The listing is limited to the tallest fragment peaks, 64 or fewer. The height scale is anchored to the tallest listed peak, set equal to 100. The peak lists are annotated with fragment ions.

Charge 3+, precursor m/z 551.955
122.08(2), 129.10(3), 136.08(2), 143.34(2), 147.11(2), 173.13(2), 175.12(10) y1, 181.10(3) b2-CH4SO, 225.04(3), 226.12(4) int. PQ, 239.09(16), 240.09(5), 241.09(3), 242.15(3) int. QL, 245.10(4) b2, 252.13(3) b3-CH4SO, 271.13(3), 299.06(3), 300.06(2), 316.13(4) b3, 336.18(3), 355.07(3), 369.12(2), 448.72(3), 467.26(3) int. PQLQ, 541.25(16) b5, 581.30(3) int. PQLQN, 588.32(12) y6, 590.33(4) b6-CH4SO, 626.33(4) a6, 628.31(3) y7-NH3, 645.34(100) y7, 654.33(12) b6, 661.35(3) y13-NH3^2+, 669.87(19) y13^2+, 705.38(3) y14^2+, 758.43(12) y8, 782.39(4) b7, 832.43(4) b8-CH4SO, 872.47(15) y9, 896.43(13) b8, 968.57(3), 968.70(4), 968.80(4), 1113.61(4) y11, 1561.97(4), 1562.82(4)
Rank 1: M(+15.99)PAPQLQNIGGGNGKR
How sure: firm, 98%
Modified residues: oxidation on M1
Elemental formula: C68H116N24O22S
Calculated monoisotopic mass: 1652.8417 Da
Cleavages seen: 9 of 15
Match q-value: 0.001
Protein match: Eukaryotic translation initiation factor 5 (SS50377_15715, V6LIJ4)
Residues: 16-31
Protein's organism: Spironucleus salmonicida
Measured neutral mass: 1652.843 Da
Residues whose order the peaks leave open: M1-P2, P4-Q5, G11-K15

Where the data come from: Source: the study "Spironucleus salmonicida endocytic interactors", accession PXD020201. The sample was obtained from Spironucleus salmonicida. The sample: extract: native anti-HA co-immunoprecipitation eluate. The digesting enzyme was trypsin. The mass spectrometer used for acquisition was Orbitrap Fusion Lumos.